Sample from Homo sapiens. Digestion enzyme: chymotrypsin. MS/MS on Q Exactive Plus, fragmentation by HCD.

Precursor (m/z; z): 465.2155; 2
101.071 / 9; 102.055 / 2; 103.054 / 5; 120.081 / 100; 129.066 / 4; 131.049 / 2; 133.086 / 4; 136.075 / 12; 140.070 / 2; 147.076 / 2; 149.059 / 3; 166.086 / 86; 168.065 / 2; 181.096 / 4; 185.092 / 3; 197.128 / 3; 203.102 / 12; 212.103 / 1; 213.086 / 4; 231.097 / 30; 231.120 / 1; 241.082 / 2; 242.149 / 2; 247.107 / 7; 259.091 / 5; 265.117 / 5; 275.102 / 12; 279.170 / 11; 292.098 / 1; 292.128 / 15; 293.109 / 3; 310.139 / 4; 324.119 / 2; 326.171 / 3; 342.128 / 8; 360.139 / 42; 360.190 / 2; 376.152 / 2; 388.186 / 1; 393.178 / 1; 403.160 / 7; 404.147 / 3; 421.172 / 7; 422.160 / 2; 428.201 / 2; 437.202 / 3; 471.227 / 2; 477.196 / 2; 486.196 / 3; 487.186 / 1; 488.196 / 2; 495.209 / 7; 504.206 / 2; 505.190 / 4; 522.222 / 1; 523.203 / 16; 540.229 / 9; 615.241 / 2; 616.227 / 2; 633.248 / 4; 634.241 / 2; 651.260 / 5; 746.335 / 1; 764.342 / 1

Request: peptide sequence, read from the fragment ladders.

At charge 2+, a precursor m/z of 465.2155 gives a neutral mass of 928.416 Da.

b ions read from the N-terminal end; the starting point is a proton (1.007):
b2 231.097: +230.090 = a mass that would fit E + T, or M + V
b3 360.139: +129.042 = E
b4 523.203: +163.064 = Y
b5 651.260: +128.057 = Q
b6 764.342: +113.082 = L/I
The whole peptide (MH+ - H2O) lies 147.07 above the last b ion, matching F

Together the steps give [230.090 Da]EYQLF, with each open stretch written as its mass. Each L may be isoleucine.

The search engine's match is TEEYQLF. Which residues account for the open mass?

Gap 230.090 -> TE (230.090)
Its calculated mass is 928.418 Da, and the precursor gives 928.416.

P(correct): 99%
Assigned peaks:
  166.086 y1
  279.170 y2
  231.097 b2
  360.139 b3
  523.203 b4
  651.260 b5
  764.342 b6
  213.086 b2-H2O
  342.128 b3-H2O
  505.190 b4-H2O
  633.248 b5-H2O
  746.335 b6-H2O
  203.102 a2
  495.209 a4
  241.082 internal EE-H2O
  242.149 internal QL
  259.091 internal EE
  292.128 internal YQ
  403.160 internal EYQ-H2O
  421.172 internal EYQ
  101.071 imm. Q
  102.055 imm. E
  120.081 imm. F
  136.075 imm. Y